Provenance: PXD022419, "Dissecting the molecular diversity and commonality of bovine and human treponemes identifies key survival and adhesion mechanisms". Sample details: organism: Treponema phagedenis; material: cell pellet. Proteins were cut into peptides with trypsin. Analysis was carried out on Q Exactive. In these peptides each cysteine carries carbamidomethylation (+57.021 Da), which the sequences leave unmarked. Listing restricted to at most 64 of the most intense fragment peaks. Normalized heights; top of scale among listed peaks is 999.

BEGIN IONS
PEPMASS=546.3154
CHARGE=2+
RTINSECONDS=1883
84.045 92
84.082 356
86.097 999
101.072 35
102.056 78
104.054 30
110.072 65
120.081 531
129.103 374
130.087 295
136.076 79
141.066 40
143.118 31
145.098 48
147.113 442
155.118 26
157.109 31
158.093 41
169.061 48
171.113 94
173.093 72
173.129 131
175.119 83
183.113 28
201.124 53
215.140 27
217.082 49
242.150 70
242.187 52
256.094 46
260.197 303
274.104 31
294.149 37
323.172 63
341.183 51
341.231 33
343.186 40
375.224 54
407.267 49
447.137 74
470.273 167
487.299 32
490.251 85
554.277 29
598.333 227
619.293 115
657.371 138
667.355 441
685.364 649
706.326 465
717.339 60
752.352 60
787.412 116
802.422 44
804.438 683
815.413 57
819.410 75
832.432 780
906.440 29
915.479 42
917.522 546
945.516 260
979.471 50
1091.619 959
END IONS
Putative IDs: {"RLAEQSFLK": "99%"}
PTMs: none
Elemental formula: C49H82N14O14
Precursor mass error: +2.5 ppm
Source protein: S46 family peptidase (FUT82_12200, A0A0B7GRI3)
Position in protein: 163-171
Neutral mass: 1090.616 Da
Order not fixed by the main ion series: R1-A3
Interpreted peaks: {"86.097": "Imm-L/I", "1091.619": "prec", "832.432": "b7", "804.438": "a7", "685.364": "b6", "917.522": "a8", "120.081": "Imm-F", "147.113": "y1", "667.355": "b6-H2O", "129.103": "y1-H2O", "84.082": "Imm-K-NH3", "260.197": "y2", "130.087": "y1-NH3", "945.516": "b8", "598.333": "b5", "470.273": "b4", "657.371": "a6", "84.045": "Imm-E-H2O", "102.056": "Imm-E", "815.413": "b7-NH3", "242.187": "y2-H2O", "407.267": "y3", "343.186": "b6^2", "101.072": "Imm-Q", "341.231": "b3"}
Probable co-eluting peptide: EGSLSEDDLK [z=2] - b3 274.104, y3 375.224, y4 490.251, y5 619.293, y6 706.326, y7 819.410, y8 906.440